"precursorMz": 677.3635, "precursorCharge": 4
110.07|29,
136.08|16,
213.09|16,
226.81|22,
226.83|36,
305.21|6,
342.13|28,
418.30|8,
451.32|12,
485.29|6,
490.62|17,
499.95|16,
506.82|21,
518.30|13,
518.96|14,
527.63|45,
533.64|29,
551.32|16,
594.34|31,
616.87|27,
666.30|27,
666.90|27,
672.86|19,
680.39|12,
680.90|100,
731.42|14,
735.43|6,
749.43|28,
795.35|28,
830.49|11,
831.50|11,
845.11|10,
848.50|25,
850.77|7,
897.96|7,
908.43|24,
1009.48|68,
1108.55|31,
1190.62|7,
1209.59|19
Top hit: (+304.21)-K(+304.21)FQYGQHTVTLETGMMAR
Est. probability: 99%
Next best: -
Error: -1.1 ppm | Intensity explained: 55% | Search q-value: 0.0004 | Observed mass: 2705.425 Da
Ions assigned:
- b6²⁺, 680.90
- y9, 1009.48
- y10, 1108.55
- H immonium, 110.07
- b8³⁺, 533.64
- b7²⁺, 749.43
- y7, 795.35
- y6, 666.30
- b5²⁺, 616.87
- y8, 908.43
- b3²⁺, 506.82
- y11, 1209.59
- p-H2O⁴⁺, 672.86
- b7³⁺, 499.95
- Y immonium, 136.08
- intact tag, 305.21

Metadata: The proteins were cleaved with trypsin. These spectra were measured on Orbitrap Fusion Lumos.